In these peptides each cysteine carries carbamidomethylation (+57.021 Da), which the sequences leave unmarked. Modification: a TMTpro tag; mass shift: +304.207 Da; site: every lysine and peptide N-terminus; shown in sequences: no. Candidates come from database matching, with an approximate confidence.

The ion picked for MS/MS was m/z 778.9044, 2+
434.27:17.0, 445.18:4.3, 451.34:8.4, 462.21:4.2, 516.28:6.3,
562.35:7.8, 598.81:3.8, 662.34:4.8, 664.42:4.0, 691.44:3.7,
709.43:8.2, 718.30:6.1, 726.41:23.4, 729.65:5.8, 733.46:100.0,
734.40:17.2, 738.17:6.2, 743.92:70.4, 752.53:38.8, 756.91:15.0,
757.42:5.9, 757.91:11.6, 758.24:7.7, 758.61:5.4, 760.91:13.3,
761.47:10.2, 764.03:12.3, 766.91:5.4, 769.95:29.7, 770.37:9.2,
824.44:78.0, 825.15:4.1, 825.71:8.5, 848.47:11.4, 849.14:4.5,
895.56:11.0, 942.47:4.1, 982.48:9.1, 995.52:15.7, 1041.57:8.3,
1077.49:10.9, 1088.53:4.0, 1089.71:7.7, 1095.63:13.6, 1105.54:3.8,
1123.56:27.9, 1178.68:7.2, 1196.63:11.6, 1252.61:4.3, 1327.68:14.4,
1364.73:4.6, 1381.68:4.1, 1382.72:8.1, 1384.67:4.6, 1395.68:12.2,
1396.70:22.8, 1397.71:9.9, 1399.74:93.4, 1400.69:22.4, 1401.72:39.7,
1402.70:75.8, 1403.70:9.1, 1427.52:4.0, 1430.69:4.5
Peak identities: 462.21: y_3 +TWR | 662.34: y_5 +SI | 733.46: y_6 +A | 848.47: y_7 +D | 995.52: y_8 +F | 1123.56: y_9 +Q | 434.27: b_1 +E | 562.35: b_2 +Q | 709.43: b_3 +F | 824.44: b_4 +D | 895.56: b_5 +A | 982.48: b_6 +S | 1095.63: b_7 +I | 1196.63: b_8 +T | 1382.72: b_9 +W | 445.18: y_3-NH3 | 1105.54: y_9-H2O | 691.44: b_3-H2O | 1077.49: b_7-H2O | 1178.68: b_8-H2O | 1364.73: b_9-H2O | 769.95: prec-H2O^2+ | 734.40: y_6 iso1
ID: EQFDASITWR (0.99)
PTMs: only the fixed ones; Chemical formula: C64[13C]7H106N16[15N]2O21; Calculated mass: 1555.7955 Da; Cleavages seen: 9 of 9; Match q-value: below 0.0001; From protein: L-lactate dehydrogenase (KY5_6713, A0A291QJ43); Location: 207-216; Organism: Streptomyces formicae; Neutral mass: 1555.794 Da

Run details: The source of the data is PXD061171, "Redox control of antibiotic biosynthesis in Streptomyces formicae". Sample organism: Streptomyces formicae. Conditions of this sample: material: whole-cell biomass; medium: SFM agar; time: 5 days growth. Peptides were generated by digestion with trypsin. Precursors were fragmented using CID; instrument: Orbitrap Eclipse. Fragment tolerance: 0.5 m/z.